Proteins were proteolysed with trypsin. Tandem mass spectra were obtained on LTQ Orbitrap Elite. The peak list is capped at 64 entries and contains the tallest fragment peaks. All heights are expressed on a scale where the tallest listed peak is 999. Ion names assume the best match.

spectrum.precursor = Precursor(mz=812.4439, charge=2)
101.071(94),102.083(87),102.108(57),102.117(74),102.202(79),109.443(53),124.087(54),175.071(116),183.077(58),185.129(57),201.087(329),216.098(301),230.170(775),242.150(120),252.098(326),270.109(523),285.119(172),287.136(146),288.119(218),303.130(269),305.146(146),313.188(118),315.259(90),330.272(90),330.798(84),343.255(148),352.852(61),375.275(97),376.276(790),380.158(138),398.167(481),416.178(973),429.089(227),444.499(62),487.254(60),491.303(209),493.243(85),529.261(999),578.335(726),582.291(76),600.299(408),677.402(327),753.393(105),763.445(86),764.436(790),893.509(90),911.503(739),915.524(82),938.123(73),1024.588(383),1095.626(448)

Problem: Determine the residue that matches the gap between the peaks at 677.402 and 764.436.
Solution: The difference is 87.034, which corresponds to serine (S), residue mass 87.032.

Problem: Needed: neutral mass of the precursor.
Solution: It is 1622.873 Da, since (m/z − 1.00728) × 2 gives that value.

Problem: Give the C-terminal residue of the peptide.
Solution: Residue: lysine (K).

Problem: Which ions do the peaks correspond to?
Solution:
ion	m/z
y1	376.276
y2	491.303
y3	578.335
y4	677.402
y5	764.436
y6	911.503
y7	1024.588
y8	1095.626
b2	201.087
b3	288.119
b4	416.178
b5	529.261
b6	600.299
b2-H2O	183.077
b3-H2O	270.109
b4-H2O	398.167
b6-H2O	582.291
SS internal	175.071
LA internal	185.129
SQ internal	216.098
QL internal	242.150
SSQ-H2O internal	285.119
SSQ internal	303.130
QLA internal	313.188
imm. Q	101.071
tag ion	230.170

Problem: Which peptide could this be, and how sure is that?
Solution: [+42.0106]-ASSQLALFSVSDK[+229.1629]
Reliability: near certain, 99%
Alternative assignments: none in contention

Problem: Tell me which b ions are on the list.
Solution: b2, b3, b4, b5 and b6.

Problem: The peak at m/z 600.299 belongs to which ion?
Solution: m/z 600.299 is identified as b6, representing the first 6 residues (ASSQLA), charge 1+.

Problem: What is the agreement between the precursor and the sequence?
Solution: The m/z calculates to 812.4432, so the error is +0.9 ppm.